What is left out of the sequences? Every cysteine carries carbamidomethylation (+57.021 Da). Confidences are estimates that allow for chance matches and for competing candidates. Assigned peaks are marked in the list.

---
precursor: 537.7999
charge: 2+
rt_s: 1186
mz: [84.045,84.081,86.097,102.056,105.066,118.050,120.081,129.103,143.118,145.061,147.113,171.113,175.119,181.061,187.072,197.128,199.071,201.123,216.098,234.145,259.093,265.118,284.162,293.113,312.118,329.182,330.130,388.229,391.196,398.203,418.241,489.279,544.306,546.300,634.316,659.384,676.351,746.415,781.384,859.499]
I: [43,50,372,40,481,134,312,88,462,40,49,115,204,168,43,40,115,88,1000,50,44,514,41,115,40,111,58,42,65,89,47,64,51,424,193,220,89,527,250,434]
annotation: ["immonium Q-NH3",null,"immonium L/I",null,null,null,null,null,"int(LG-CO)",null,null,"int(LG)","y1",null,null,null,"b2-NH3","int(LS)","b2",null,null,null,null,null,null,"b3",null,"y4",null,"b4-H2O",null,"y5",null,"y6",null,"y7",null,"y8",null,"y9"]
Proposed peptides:
1. SQLSLGTAAAR 99%
Mods: none
Elemental formula: C44H79N15O16
Precursor error: +2.2 ppm
Intensity explained: 59%
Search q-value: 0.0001
Protein: Cyclic nucleotide-binding domain protein (MXAN_6248, Q1CYZ6)
Position in protein: 14-24
Organism: Myxococcus xanthus
Precursor neutral mass: 1073.585 Da
Residues the ladder does not order: S1-Q2

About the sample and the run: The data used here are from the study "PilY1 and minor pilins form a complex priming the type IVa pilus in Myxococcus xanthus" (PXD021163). Taxonomy: Myxococcus xanthus DK 1622. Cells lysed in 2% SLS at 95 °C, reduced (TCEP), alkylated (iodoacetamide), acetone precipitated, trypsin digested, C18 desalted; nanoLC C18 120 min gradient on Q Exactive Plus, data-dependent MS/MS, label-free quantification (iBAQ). Recorded for this sample: strain: DK1622 derivative. Proteins were proteolysed with trypsin.